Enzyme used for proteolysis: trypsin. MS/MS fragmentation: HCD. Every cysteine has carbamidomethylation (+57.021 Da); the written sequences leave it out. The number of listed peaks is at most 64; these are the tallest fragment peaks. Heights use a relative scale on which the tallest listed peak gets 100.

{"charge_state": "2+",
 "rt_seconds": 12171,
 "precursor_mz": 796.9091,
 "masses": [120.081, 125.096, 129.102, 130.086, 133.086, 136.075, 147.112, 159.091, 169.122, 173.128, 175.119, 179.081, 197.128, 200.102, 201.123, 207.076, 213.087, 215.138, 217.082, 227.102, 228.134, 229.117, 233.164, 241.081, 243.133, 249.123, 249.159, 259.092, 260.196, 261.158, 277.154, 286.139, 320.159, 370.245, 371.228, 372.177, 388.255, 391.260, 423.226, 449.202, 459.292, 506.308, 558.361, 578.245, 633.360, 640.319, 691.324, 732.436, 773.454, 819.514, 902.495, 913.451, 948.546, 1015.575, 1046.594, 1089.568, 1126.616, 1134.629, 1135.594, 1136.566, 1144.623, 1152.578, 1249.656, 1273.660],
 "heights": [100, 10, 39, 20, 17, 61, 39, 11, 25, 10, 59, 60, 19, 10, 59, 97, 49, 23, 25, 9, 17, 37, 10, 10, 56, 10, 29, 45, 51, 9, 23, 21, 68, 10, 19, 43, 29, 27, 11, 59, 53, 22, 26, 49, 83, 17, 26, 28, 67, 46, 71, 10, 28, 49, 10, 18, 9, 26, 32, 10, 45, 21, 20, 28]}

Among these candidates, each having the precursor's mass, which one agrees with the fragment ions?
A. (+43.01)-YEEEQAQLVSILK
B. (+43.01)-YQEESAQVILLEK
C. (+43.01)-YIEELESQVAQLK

Selected: C, (+43.01)-YIEELESQVAQLK. The number of matched b and y ions is 3 for A, 2 for B and 15 for C.

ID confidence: secure
Peak assignments: 129.102 = y1-H2O; 130.086 = y1-NH3; 136.075 = imm Y; 147.112 = y1; 179.081 = a1; 200.102 = internal AQ; 207.076 = b1; 215.138 = internal IE-CO; 217.082 = internal ES; 228.134 = internal QV; 241.081 = internal EE-H2O; 243.133 = internal IE; 259.092 = internal EE; 260.196 = y2; 320.159 = b2; 370.245 = y3-H2O; 371.228 = y3-NH3; 372.177 = internal IEE; 388.255 = y3; 449.202 = b3; 459.292 = y4; 558.361 = y5; 578.245 = b4; 691.324 = b5; 773.454 = y7; 902.495 = y8; 1015.575 = y9; 1126.616 = y10-H2O; 1144.623 = y10; 1273.660 = y11